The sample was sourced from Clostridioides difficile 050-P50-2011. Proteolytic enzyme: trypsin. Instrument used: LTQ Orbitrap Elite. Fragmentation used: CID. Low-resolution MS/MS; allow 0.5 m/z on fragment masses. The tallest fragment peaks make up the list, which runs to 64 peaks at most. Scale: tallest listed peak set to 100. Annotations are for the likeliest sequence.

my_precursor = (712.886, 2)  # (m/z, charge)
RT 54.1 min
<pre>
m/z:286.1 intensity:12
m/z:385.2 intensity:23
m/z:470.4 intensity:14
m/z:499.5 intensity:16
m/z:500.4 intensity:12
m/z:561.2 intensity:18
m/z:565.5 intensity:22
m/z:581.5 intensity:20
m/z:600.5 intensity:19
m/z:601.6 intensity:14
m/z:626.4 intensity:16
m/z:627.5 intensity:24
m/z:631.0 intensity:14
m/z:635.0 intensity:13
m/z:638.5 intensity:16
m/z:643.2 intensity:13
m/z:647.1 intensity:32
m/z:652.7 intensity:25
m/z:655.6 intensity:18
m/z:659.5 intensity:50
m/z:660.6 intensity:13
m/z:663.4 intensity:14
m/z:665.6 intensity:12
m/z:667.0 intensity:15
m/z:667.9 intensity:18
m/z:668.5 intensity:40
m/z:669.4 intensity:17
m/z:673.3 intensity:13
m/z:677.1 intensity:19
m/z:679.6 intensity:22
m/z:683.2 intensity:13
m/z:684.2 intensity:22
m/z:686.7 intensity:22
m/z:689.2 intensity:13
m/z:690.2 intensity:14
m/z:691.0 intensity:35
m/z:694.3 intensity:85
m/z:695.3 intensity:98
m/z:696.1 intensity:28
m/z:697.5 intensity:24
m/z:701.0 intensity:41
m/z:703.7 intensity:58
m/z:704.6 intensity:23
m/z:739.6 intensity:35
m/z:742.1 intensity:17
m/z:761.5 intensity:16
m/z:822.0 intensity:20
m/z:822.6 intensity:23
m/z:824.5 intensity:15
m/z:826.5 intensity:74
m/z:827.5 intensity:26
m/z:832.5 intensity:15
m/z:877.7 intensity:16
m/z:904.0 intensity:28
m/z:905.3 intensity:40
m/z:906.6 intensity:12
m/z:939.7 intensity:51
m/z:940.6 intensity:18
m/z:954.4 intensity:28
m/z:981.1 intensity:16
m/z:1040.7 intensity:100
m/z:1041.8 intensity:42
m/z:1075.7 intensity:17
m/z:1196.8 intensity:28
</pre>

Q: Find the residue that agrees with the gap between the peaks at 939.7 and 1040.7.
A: Here the gap is 101.0, a match for threonine (T) with its residue mass of 101.0.

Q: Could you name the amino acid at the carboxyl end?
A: K, that is, lysine.

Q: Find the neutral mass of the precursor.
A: The expression (m/z − 1.00728) × 2 evaluates to 1423.757 Da.

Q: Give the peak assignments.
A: b4 385.2 | y9^2 470.4 | y5 565.5 | b6-H2O 581.5 | y13^2 663.4 | b7-H2O 668.5 | b7-H2O+i 669.4 | parent-H2O^2 703.7 | y7 739.6 | y8 826.5 | y8+i 827.5 | y9 939.7 | y9+i 940.6 | y10 1040.7 | y10+i 1041.8 | y12 1196.8

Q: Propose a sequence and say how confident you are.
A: VEGVTLSSSFVTAK - confident

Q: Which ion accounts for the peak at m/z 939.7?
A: That's y9 at m/z 939.7, in other words the last 9 residues (LSSSFVTAK), charge 1+.

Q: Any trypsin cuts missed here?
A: Count: 0.